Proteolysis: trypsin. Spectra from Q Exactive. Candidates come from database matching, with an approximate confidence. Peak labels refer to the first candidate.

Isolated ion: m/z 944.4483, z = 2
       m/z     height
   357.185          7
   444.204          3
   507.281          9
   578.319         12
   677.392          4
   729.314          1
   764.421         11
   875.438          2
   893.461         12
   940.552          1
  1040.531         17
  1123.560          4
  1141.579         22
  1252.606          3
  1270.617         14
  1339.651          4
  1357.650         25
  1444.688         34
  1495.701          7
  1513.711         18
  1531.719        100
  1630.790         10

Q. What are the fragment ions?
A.
507.281 y5
578.319 y6
677.392 y7
729.314 b8-H2O
764.421 y8
893.461 y9
1040.531 y10
1123.560 y11-H2O
1141.579 y11
1252.606 y12-H2O
1270.617 y12
1339.651 y13-H2O
1357.650 y13
1444.688 y14
1513.711 y15-H2O
1531.719 y15
1630.790 y16

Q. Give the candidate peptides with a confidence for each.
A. DAAVSSSETFESVAGTTTK [high]

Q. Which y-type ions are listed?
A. y5, y6, y7, y8, y9, y10, y11, y12, y13, y14, y15 and y16.

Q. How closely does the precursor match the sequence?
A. The mass error is +4.0 ppm, as the calculated m/z is 944.4445.

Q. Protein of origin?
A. ALBINO3-like protein 1, chloroplastic (ALB4, Q9FYL3), residues 71 to 89; number of other genes with the same peptide: 4.

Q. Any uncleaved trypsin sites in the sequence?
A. Zero.